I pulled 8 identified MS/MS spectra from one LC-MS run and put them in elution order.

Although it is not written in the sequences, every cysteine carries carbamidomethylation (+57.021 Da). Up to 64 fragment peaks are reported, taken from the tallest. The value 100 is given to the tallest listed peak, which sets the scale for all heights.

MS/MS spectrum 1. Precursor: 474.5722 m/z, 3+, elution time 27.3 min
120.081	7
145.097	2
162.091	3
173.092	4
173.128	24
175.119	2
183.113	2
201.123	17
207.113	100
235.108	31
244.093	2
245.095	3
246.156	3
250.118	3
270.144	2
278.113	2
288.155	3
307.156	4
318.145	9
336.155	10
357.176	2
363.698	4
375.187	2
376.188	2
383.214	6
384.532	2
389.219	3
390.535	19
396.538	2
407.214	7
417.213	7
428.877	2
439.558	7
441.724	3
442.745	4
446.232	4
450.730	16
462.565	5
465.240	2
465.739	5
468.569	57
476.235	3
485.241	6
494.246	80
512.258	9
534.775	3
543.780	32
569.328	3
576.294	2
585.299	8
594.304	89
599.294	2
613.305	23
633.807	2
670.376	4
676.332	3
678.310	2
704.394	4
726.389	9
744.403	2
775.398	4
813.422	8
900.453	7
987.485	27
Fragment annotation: 120.081 [imm F], 173.128 [int TV-CO], 175.119 [y1], 183.113 [int TV-H2O], 201.123 [int TV], 207.113 [a2], 235.108 [b2], 246.156 [y2], 270.144 [int TVS-H2O], 288.155 [int TVS], 307.156 [y5++], 318.145 [b3-H2O], 336.155 [b3], 363.698 [y6++], 375.187 [int TVSS], 383.214 [y3], 396.538 [y11+++], 407.214 [y7++], 417.213 [b4-H2O], 441.724 [y8-H2O++], 450.730 [y8++], 468.569 [prec-H2O+++], 485.241 [y9-H2O++], 494.246 [y9++], 512.258 [y4], 534.775 [y10-H2O++], 543.780 [y10++], 585.299 [y11-H2O++], 594.304 [y11++], 613.305 [y5], 678.310 [b7-H2O], 726.389 [y6], 813.422 [y7], 900.453 [y8], 987.485 [y9]
Likeliest peptide: SFTVSSSLTEHAR, 0.99
PTMs: none
Precursor neutral mass: 1420.695 Da
Residues the ladder does not order: S1-F2

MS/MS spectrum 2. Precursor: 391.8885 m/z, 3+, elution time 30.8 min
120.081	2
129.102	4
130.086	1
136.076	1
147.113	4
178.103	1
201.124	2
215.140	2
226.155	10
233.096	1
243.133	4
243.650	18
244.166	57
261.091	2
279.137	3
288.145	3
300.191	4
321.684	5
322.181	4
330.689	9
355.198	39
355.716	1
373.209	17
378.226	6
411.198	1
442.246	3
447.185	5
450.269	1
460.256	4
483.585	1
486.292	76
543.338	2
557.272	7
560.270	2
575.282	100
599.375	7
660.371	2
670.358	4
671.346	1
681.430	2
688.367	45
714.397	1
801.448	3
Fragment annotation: 120.081 [imm F], 129.102 [y1-H2O], 130.086 [y1-NH3], 147.113 [y1], 178.103 [y3-H2O++], 215.140 [int IE-CO], 226.155 [b2], 243.133 [int IE], 243.650 [y4++], 244.166 [y2], 279.137 [b5-H2O++], 288.145 [b5++], 300.191 [y5++], 355.198 [y3-H2O], 373.209 [y3], 442.246 [b4-H2O], 447.185 [int PFSD], 460.256 [b4], 486.292 [y4], 557.272 [b5-H2O], 560.270 [int PFSDI], 575.282 [b5], 599.375 [y5], 660.371 [a6], 670.358 [b6-H2O], 671.346 [b6-NH3], 688.367 [b6], 714.397 [y6], 801.448 [b7]
Likeliest peptide: KPFSDIIEPK, 0.99
PTMs: none
Precursor neutral mass: 1172.644 Da
Residues the ladder does not order: K1-P2, F3-S4

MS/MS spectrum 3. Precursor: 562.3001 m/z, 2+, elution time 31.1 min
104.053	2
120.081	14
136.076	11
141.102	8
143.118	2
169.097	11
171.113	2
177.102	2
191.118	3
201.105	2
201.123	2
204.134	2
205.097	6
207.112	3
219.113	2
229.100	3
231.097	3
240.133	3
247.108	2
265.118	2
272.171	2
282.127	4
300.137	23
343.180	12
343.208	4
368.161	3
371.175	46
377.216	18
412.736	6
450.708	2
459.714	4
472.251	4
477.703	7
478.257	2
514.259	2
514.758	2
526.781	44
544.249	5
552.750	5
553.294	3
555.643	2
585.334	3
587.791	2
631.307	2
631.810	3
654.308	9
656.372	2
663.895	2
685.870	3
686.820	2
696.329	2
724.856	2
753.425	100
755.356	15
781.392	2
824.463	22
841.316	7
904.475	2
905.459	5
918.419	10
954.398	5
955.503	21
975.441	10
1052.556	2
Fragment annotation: 104.053 [imm M], 141.102 [a2], 169.097 [b2], 201.105 [int PM-CO], 229.100 [int PM], 240.133 [int APA], 272.171 [y2], 282.127 [b3-H2O], 300.137 [b3], 343.180 [a4], 343.208 [y3], 371.175 [b4], 377.216 [y7++], 412.736 [y8++], 472.251 [y4], 478.257 [y9++], 526.781 [y10++], 553.294 [prec-H2O++], 585.334 [y5], 656.372 [y6], 753.425 [y7], 781.392 [b8], 824.463 [y8], 955.503 [y9], 1052.556 [y10]
Likeliest peptide: APMAPALEAPR, 0.99
PTMs: none
Precursor neutral mass: 1122.586 Da
Residues the ladder does not order: P10-R11

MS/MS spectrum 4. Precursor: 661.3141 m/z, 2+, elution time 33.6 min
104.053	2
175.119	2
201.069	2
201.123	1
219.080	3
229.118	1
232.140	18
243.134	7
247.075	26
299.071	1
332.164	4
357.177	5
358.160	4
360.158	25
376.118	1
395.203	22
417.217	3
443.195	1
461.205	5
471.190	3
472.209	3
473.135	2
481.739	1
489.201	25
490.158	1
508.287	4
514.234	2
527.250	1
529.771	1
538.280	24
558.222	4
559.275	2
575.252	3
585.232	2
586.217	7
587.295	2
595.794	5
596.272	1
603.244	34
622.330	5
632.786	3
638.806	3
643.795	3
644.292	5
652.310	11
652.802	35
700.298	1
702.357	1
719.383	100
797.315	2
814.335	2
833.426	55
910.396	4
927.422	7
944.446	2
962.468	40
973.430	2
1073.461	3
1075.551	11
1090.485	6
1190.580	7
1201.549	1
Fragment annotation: 104.053 [imm M], 175.119 [y1], 201.123 [int DI-CO], 219.080 [a2], 229.118 [int DI], 232.140 [y2], 243.134 [int IE], 247.075 [b2], 332.164 [a3], 357.177 [int IEN], 358.160 [int DIE], 360.158 [b3], 395.203 [y3], 417.217 [y7++], 461.205 [a4], 471.190 [b4-H2O], 481.739 [y8++], 489.201 [b4], 508.287 [y4], 529.771 [y9-NH3++], 538.280 [y9++], 575.252 [a5], 585.232 [b5-H2O], 586.217 [b5-NH3], 595.794 [y10++], 603.244 [b5], 622.330 [y5], 652.310 [prec-H2O++], 652.802 [prec-NH3++], 700.298 [b6], 702.357 [y6-NH3], 719.383 [y6], 797.315 [b7-NH3], 814.335 [b7], 833.426 [y7], 910.396 [b8-NH3], 927.422 [b8], 962.468 [y8], 1073.461 [b9-NH3], 1075.551 [y9], 1090.485 [b9], 1190.580 [y10]
Likeliest peptide: MDIENPNLYGR, 0.99
PTMs: none
Precursor neutral mass: 1320.614 Da
Residues the ladder does not order: none

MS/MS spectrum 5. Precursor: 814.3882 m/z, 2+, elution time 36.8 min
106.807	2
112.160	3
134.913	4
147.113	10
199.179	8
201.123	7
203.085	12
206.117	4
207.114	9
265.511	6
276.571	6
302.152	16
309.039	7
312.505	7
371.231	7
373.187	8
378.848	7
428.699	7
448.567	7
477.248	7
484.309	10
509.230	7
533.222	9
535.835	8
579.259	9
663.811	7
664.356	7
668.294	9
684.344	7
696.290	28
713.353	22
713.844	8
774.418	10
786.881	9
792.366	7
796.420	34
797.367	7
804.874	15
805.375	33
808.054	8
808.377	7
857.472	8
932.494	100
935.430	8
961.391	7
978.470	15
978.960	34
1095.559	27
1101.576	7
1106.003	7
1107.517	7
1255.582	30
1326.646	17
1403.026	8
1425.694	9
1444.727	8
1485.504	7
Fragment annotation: 203.085 [b2], 302.152 [b3], 373.187 [b4], 477.248 [y4-NH3], 533.222 [b5], 663.811 [y12++], 668.294 [a6], 696.290 [b6], 713.353 [y13++], 805.375 [prec-H2O++], 932.494 [y9], 1095.559 [y10], 1255.582 [y11], 1326.646 [y12], 1425.694 [y13]
Likeliest peptide: AMVACYPGNGLGYVR, 0.90
PTMs: only the fixed ones
Precursor neutral mass: 1626.762 Da
Residues the ladder does not order: A1-M2, P7-R15

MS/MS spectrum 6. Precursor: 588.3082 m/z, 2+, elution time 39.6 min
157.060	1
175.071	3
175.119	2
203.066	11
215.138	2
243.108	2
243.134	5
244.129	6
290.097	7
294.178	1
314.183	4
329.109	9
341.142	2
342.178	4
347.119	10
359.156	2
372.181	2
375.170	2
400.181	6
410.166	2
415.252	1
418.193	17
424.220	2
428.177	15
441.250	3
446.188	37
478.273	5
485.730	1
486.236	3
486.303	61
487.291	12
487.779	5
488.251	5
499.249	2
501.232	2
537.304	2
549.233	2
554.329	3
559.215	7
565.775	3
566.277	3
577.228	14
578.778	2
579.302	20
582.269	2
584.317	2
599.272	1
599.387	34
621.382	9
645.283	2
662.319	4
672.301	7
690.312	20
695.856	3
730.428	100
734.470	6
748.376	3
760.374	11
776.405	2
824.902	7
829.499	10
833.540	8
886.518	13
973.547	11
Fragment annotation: 175.071 [a2], 175.119 [y1], 203.066 [b2], 215.138 [int TL], 244.129 [int SGV], 290.097 [b3], 329.109 [b4-H2O], 347.119 [b4], 359.156 [int DSGV], 375.170 [int SGVM], 415.252 [y7++], 418.193 [a5], 428.177 [b5-H2O], 441.250 [int VMLP], 446.188 [b5], 478.273 [y9-H2O++], 486.303 [y4], 549.233 [a6], 559.215 [b6-H2O], 577.228 [b6], 579.302 [prec-H2O++], 599.387 [y5], 662.319 [a7], 672.301 [b7-H2O], 690.312 [b7], 730.428 [y6], 829.499 [y7], 886.518 [y8], 973.547 [y9]
Likeliest peptide: SDSGVMLPTLR, 0.99
PTMs: none
Precursor neutral mass: 1174.602 Da
Residues the ladder does not order: S1-D2, P8-L10

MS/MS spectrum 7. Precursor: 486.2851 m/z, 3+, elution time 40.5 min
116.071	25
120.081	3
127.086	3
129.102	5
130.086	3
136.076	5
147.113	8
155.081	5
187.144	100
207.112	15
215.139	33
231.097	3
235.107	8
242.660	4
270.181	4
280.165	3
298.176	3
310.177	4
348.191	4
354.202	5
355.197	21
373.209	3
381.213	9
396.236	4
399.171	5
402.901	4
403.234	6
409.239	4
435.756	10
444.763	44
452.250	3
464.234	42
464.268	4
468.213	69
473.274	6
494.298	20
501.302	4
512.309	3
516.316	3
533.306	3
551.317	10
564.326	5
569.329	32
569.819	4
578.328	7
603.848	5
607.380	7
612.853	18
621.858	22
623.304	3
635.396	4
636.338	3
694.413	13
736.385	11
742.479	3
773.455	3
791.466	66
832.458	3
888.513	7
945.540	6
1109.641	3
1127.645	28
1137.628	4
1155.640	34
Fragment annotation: 127.086 [int GP-CO], 129.102 [y1-H2O], 130.086 [y1-NH3], 136.076 [imm Y], 147.113 [y1], 155.081 [int GP], 187.144 [a2], 207.112 [int AY-CO], 215.139 [b2], 235.107 [int AY], 280.165 [int LPS-H2O], 298.176 [int LPS], 310.177 [y2], 348.191 [int LAY], 355.197 [int PSIG], 381.213 [y3], 396.236 [y7++], 435.756 [y8-H2O++], 444.763 [y8++], 452.250 [int PSIGP], 464.268 [y9-H2O++], 473.274 [y9++], 494.298 [y4], 512.309 [b5], 551.317 [b6-H2O], 564.326 [y11-H2O++], 569.329 [b6], 607.380 [y5], 612.853 [y12-H2O++], 621.858 [y12++], 694.413 [y6], 773.455 [y7-H2O], 791.466 [y7], 832.458 [b9-H2O], 888.513 [y8], 945.540 [y9], 1127.645 [y11-H2O]
Likeliest peptide: TLPSIGPPSILAYK, 0.99
PTMs: none
Precursor neutral mass: 1455.833 Da
Residues the ladder does not order: T1-L2, P3-I5

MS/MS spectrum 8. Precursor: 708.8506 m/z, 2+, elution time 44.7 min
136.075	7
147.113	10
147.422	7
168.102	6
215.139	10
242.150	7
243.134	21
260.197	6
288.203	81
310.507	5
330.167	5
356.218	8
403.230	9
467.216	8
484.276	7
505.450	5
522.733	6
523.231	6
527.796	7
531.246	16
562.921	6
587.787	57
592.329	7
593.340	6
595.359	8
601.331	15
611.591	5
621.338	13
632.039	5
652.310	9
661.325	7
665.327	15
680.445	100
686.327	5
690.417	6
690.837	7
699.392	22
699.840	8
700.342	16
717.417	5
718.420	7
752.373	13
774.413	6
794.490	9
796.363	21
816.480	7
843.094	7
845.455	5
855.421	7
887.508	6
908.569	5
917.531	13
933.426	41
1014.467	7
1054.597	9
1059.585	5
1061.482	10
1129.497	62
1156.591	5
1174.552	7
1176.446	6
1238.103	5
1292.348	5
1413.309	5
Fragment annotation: 215.139 [a2], 242.150 [int IQ], 243.134 [b2], 288.203 [y2], 356.218 [b3], 403.230 [y3], 467.216 [y7++], 484.276 [b4], 522.733 [y8-NH3++], 523.231 [y8-NH3++ M+1], 531.246 [y8++], 587.787 [y9++], 593.340 [a5], 621.338 [b5], 652.310 [y10++], 665.327 [y5], 699.840 [prec-H2O++], 700.342 [prec-NH3++], 752.373 [b6], 796.363 [y6], 933.426 [y7], 1014.467 [b8], 1061.482 [y8], 1129.497 [b9]
Likeliest peptide: LEIQHMFDDLR, 0.99
PTMs: none
Precursor neutral mass: 1415.687 Da
Residues the ladder does not order: F7-D8, L10-R11

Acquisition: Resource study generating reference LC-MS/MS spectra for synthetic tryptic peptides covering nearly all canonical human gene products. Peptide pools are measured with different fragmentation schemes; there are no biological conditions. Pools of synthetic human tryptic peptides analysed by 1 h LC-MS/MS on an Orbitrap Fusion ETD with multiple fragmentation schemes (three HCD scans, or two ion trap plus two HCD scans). The sample: run type: standard. Precursors were fragmented using HCD. Origin: chemical peptide synthesis.